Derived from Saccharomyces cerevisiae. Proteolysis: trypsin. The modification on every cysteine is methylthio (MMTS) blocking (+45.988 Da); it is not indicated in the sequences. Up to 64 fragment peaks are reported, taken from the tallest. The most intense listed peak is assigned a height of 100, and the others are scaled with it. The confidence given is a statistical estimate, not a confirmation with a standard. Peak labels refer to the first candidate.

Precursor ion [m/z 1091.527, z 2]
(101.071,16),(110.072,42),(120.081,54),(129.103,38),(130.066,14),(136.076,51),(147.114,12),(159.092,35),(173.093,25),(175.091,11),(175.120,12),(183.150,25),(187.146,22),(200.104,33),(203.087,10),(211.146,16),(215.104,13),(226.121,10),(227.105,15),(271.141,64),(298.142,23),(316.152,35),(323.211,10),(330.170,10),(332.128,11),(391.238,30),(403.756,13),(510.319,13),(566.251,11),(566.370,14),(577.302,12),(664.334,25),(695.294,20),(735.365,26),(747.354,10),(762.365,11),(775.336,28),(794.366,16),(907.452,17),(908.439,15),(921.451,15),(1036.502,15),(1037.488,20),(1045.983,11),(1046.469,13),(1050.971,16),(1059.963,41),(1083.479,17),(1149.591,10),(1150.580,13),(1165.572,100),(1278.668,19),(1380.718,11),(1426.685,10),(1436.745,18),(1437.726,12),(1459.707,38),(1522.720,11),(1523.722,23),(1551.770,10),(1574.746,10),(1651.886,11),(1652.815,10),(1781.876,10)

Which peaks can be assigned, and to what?
1165.572 -> y10, 271.141 -> b3, 120.081 -> imm. F, 129.103 -> y1-H2O, 159.092 -> imm. W, 200.104 -> b2, 391.238 -> y3, 735.365 -> y7, 664.334 -> y6, 1278.668 -> y11, 101.071 -> imm. Q, 921.451 -> y8, 577.302 -> y5, 147.114 -> y1, 332.128 -> int. AME

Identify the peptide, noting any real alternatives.
AQAMETNGTLPFWASGEPFK (prob. 0.90)

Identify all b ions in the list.
b2 and b3.